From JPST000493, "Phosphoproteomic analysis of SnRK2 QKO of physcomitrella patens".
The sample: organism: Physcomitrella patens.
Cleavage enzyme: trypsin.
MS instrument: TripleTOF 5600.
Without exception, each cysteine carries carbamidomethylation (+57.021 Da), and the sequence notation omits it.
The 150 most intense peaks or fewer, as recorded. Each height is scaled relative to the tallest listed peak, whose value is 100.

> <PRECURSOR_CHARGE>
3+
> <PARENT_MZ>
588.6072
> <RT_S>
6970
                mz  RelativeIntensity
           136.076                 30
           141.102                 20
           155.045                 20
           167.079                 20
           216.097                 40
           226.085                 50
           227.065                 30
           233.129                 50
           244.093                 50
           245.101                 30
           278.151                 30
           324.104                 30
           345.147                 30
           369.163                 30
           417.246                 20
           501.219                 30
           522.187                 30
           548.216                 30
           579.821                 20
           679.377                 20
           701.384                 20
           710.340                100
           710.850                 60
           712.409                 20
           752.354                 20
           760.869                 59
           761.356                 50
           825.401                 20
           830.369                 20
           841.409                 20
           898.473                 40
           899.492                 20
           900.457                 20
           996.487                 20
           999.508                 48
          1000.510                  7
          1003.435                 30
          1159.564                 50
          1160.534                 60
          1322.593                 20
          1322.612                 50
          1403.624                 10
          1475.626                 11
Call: NETPYCTGSSHLLER 0.99
PTMs: only the fixed ones | Elemental formula: C73H114N22O27S | Monoisotopic mass: 1762.7944 Da | Error: +3.0 ppm | Intensity explained: 47% | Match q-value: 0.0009 | Stretches of unproven order: N1-E2, G8-L12, L13-R15
Peaks accounted for: 136.08 (imm(Y)) | 216.10 (a2) | 226.09 (b2-H2O) | 227.07 (b2-NH3) | 244.09 (b2) | 324.10 (int YC) | 345.15 (b3) | 417.25 (y3) | 710.34 (y12++) | 752.35 (y13-NH3++) | 760.87 (y13++) | 898.47 (y8) | 999.51 (y9) | 1000.51 (y9 isotope) | 1159.56 (y10) | 1322.61 (y11)